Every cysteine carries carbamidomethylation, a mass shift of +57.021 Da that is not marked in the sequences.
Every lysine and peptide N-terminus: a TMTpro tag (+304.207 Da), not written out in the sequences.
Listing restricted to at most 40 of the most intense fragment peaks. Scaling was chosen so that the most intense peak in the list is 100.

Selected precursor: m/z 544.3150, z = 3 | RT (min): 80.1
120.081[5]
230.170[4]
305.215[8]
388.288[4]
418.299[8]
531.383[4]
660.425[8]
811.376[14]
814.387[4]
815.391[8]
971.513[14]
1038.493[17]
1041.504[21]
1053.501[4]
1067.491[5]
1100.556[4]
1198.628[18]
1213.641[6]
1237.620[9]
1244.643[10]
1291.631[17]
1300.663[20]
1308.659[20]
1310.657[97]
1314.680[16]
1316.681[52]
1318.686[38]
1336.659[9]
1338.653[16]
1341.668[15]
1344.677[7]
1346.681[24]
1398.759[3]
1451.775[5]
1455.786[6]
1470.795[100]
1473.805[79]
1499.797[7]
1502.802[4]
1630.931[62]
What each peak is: none
Best match: none found
Observed mass: 1629.923 Da

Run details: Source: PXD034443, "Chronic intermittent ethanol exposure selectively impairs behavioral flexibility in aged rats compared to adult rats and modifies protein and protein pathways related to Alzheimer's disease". The sample was prepared from Rattus norvegicus. Sample details: material: hippocampus; time: aged (70 weeks old at start); tmt mix: ethanol gavage and water gavage rats; fraction: 16. Digestion protease: trypsin. For these measurements the instrument was Q Exactive HF.